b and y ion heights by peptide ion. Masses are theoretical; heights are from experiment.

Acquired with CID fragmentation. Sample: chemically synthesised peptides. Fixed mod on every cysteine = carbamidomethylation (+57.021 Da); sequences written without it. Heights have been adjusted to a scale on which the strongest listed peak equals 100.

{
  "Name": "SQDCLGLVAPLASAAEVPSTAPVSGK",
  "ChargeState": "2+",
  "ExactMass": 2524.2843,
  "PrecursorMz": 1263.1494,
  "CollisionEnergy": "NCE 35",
  "ms2": [[390.2347, 1, "y4"], [487.2875, 15, "y5"], [491.1555, 1, "b4"], [558.3246, 5, "y6"], [604.2396, 2, "b5"], [607.3248, 1, "y13^2"], [650.8408, 1, "y14^2"], [659.3723, 4, "y7"], [661.2610, 1, "b6"], [686.3594, 1, "y15^2"], [746.4043, 3, "y8"], [774.3451, 4, "b7"], [791.4278, 1, "y17^2"], [843.4570, 98, "y9"], [873.4135, 13, "b8"], [876.4805, 1, "y19^2"], [942.5255, 21, "y10"], [944.4506, 18, "b9"], [961.5333, 1, "y21^2"], [1041.5034, 1, "b10"], [1071.5681, 11, "y11"], [1098.0907, 1, "y23^2"], [1142.6052, 14, "y12"], [1154.5874, 5, "b11"], [1155.6041, 3, "y24^2"], [1213.6423, 10, "y13"], [1219.6334, 1, "y25^2"], [1225.6245, 10, "b12"], [1300.6743, 20, "y14"], [1312.6566, 4, "b13"], [1371.7114, 11, "y15"], [1383.6937, 5, "b14"], [1454.7308, 5, "b15"], [1484.7955, 2, "y16"], [1581.8483, 100, "y17"], [1583.7734, 22, "b16"], [1652.8854, 77, "y18"], [1682.8418, 44, "b17"], [1751.9537, 18, "y19"], [1779.8945, 1, "b18"], [1865.0378, 3, "y20"], [1866.9266, 1, "b19"], [1922.0593, 6, "y21"], [1967.9742, 2, "b20"]]
}

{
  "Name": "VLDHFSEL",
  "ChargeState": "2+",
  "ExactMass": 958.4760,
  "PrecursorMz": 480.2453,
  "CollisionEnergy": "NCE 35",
  "ms2": [[213.1598, 9, "b2"], [233.1264, 1, "b4^2"], [261.1445, 4, "y2"], [306.6606, 1, "b5^2"], [328.1867, 1, "b3"], [348.1765, 3, "y3"], [350.1767, 1, "b6^2"], [374.1690, 1, "y6^2"], [414.6980, 32, "b7^2"], [430.7111, 1, "y7^2"], [465.2456, 4, "b4"], [495.2449, 3, "y4"], [612.3140, 7, "b5"], [632.3038, 1, "y5"], [699.3461, 22, "b6"], [747.3308, 35, "y6"], [828.3887, 100, "b7"], [860.4149, 6, "y7"]]
}

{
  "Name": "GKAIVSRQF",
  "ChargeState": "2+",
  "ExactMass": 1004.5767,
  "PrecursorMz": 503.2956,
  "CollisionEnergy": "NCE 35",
  "ms2": [[166.0863, 6, "y1"], [186.1237, 31, "b2"], [235.1603, 1, "b5^2"], [257.1608, 12, "b3"], [294.1448, 4, "y2"], [318.6768, 1, "y5^2"], [356.7269, 3, "b7^2"], [370.2449, 29, "b4"], [375.2189, 1, "y6^2"], [410.7374, 1, "y7^2"], [420.7561, 40, "b8^2"], [450.2459, 11, "y3"], [469.3133, 30, "b5"], [474.7849, 6, "y8^2"], [537.2780, 57, "y4"], [556.3453, 6, "b6"], [636.3464, 100, "y5"], [712.4464, 13, "b7"], [749.4304, 58, "y6"], [820.4676, 88, "y7"], [840.5050, 4, "b8"]]
}

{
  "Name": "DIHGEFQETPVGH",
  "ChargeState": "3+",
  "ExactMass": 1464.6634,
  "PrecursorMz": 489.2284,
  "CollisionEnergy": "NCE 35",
  "ms2": [[156.0768, 6, "y1"], [156.5870, 6, "y3^2"], [183.5922, 1, "b3^2"], [212.1030, 1, "b4^2"], [213.0982, 8, "y2"], [255.6372, 1, "y5^2"], [276.6243, 5, "b5^2"], [350.1585, 6, "b6^2"], [366.1772, 12, "b3"], [384.1878, 5, "y7^2"], [409.2194, 100, "y4"], [423.1987, 4, "b4"], [510.2671, 42, "y5"], [529.2329, 74, "b9^2"], [552.2413, 13, "b5"], [577.7593, 2, "b10^2"], [619.2834, 3, "y11^2"], [627.2935, 2, "b11^2"], [639.3097, 41, "y6"], [675.8255, 1, "y12^2"], [699.3097, 19, "b6"], [767.3682, 1, "y7"], [827.3682, 13, "b7"], [914.4366, 1, "y8"], [956.4108, 7, "b8"], [1043.4792, 1, "y9"], [1057.4585, 4, "b9"], [1154.5112, 1, "b10"]]
}

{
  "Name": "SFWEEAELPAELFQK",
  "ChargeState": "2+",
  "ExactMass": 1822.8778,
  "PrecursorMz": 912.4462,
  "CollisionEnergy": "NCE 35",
  "ms2": [[275.1714, 1, "y2"], [421.1870, 1, "b3"], [422.2398, 5, "y3"], [473.2738, 1, "y8^2"], [535.3239, 7, "y4"], [550.2296, 2, "b4"], [573.3137, 1, "y10^2"], [664.3665, 3, "y5"], [679.2722, 5, "b5"], [702.3563, 1, "y12^2"], [735.4036, 2, "y6"], [750.3093, 7, "b6"], [795.3959, 8, "y13^2"], [832.4564, 100, "y7"], [868.9302, 1, "y14^2"], [879.3519, 22, "b7"], [945.5404, 31, "y8"], [992.4360, 43, "b8"], [1074.5830, 17, "y9"], [1089.4888, 1, "b9"], [1145.6201, 12, "y10"], [1160.5259, 2, "b10"], [1274.6627, 6, "y11"], [1289.5685, 4, "b11"], [1402.6525, 5, "b12"], [1403.7053, 7, "y12"], [1549.7209, 2, "b13"], [1589.7845, 1, "y13"], [1677.7795, 2, "b14"]]
}

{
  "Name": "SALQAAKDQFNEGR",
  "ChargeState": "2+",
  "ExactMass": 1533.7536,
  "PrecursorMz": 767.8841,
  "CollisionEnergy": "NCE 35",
  "ms2": [[232.1404, 7, "y2"], [272.1605, 6, "b3"], [361.1830, 7, "y3"], [393.2112, 2, "b8^2"], [400.2191, 6, "b4"], [433.1936, 1, "y7^2"], [457.2405, 1, "b9^2"], [471.2562, 16, "b5"], [475.2259, 14, "y4"], [497.2411, 8, "y8^2"], [532.7596, 4, "y9^2"], [542.2933, 13, "b6"], [568.2782, 10, "y10^2"], [622.2944, 20, "y5"], [632.3074, 23, "y11^2"], [652.3175, 2, "b12^2"], [670.3882, 4, "b7"], [688.8495, 56, "y12^2"], [724.3680, 7, "y13^2"], [750.3529, 81, "y6"], [785.4152, 35, "b8"], [865.3799, 100, "y7"], [913.4738, 8, "b9"], [993.4749, 74, "y8"], [1060.5422, 6, "b10"], [1064.5120, 79, "y9"], [1135.5491, 69, "y10"], [1174.5851, 5, "b11"], [1263.6077, 9, "y11"], [1303.6277, 12, "b12"], [1360.6492, 2, "b13"], [1376.6917, 1, "y12"], [1447.7288, 1, "y13"]]
}

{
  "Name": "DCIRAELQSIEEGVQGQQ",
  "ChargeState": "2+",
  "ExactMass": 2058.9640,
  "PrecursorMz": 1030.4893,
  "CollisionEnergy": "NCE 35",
  "ms2": [[332.1565, 4, "y3"], [389.1489, 1, "b3"], [460.2150, 22, "y4"], [537.2559, 1, "b9^2"], [545.2501, 6, "b4"], [559.2834, 3, "y5"], [593.7979, 1, "b10^2"], [616.2872, 22, "b5"], [616.3049, 22, "y6"], [658.3192, 1, "b11^2"], [722.8405, 1, "b12^2"], [745.3298, 38, "b6"], [745.3475, 38, "y7"], [751.3512, 4, "b13^2"], [800.8854, 5, "b14^2"], [836.4185, 3, "y15^2"], [858.4138, 32, "b7"], [864.9147, 8, "b15^2"], [874.3901, 53, "y8"], [892.9605, 6, "y16^2"], [893.4254, 14, "b16^2"], [957.4547, 51, "b17^2"], [972.9758, 6, "y17^2"], [986.4724, 65, "b8"], [987.4742, 41, "y9"], [1073.5044, 16, "b9"], [1074.5062, 33, "y10"], [1186.5885, 100, "b10"], [1202.5648, 14, "y11"], [1315.6311, 50, "b11"], [1315.6488, 50, "y12"], [1444.6737, 42, "b12"], [1444.6914, 42, "y13"], [1501.6952, 6, "b13"], [1515.7285, 3, "y14"], [1600.7635, 47, "b14"], [1671.8297, 1, "y15"], [1728.8221, 21, "b15"], [1784.9137, 1, "y16"], [1785.8436, 4, "b16"], [1913.9022, 1, "b17"]]
}